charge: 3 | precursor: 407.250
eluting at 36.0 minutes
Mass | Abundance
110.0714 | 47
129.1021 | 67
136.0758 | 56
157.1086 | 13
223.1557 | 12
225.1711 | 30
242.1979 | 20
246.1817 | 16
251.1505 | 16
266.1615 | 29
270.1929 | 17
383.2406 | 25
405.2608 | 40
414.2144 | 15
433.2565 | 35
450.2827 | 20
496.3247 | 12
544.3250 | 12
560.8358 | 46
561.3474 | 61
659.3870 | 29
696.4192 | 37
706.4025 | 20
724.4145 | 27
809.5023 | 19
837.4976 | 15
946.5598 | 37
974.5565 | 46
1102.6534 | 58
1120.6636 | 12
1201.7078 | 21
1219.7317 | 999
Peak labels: 246.1817 = y2 +KV, 383.2406 = y3 +H, 496.3247 = y4 +I, 659.3870 = y5 +Y, 270.1929 = b2 +RI, 433.2565 = b3 +Y, 561.3474 = b4 +K, 724.4145 = b5 +Y, 837.4976 = b6 +I, 974.5565 = b7 +H, 1102.6534 = b8 +K, 544.3250 = b4-NH3, 706.4025 = b5-H2O, 242.1979 = a2, 405.2608 = a3, 696.4192 = a5, 809.5023 = a6, 946.5598 = a7, 1219.7317 = parent, 414.2144 = int(YIH), 110.0714 = immonium H, 136.0758 = immonium Y
Peptide candidates:
1. RIYKYIHKV | 0.99
Chemical formula: C59H94N16O12; Calculated monoisotopic mass: 1218.7237 Da; Organism: Homo sapiens; Measured neutral mass: 1218.728 Da

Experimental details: The sample was taken from Homo sapiens. No protease was added before measurement. Measured on Orbitrap Fusion.